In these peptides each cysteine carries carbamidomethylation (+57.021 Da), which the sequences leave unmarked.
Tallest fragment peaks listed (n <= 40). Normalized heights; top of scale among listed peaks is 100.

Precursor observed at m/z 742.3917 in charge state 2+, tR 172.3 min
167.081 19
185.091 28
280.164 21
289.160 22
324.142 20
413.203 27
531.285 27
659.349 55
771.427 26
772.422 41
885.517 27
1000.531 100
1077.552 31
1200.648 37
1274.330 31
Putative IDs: {"DAPSLDLIQELNR": 0.99}
Modified residues: none; Calculated monoisotopic mass: 1482.7678 Da; Precursor error: +0.7 ppm; Order not shown by the fragments: D1-P3, S4-L5, E10-L11, N12-R13
Annotation:
1000.531	y8
659.349	y5
772.422	y6
1200.648	y10
185.091	internal-PS
531.285	y4
413.203	internal-PSLD
885.517	y7
289.160	y2
167.081	internal-PS-H2O

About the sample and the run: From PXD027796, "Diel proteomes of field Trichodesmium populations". Proteolysis: trypsin. Data were collected on Q Exactive HF.